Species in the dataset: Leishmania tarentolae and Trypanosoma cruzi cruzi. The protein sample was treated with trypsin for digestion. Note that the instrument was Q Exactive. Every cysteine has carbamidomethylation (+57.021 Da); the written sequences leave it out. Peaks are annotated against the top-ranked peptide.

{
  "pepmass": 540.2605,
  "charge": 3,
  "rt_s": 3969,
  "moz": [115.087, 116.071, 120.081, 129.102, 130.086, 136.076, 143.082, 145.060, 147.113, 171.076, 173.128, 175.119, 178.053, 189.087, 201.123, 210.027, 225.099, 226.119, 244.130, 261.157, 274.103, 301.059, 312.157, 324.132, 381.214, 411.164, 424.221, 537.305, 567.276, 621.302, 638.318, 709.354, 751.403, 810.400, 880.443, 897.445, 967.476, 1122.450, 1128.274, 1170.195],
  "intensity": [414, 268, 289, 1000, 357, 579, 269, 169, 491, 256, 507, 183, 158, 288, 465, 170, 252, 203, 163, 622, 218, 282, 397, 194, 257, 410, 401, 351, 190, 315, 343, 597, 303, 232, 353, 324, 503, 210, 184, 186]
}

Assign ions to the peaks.
y1-H2O (129.102); y1-NH3 (130.086); imm. Y (136.076); y1 (147.113); y2-NH3 (244.130); y2 (261.157); internal-TGD (274.103); b3 (324.132); b4 (411.164); y3 (424.221); y4 (537.305); b6 (621.302); y6 (709.354); y7 (810.400)

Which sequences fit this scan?
#1 GEHSPLTSTGDLYNK | firm
Probable co-eluting peptide: ISEIAADYAK (2+, m/z 540.78): b2 (201.123); y3 (381.214); y5 (567.276); y6 (638.318); y7 (751.403); y8 (880.443); y9 (967.476)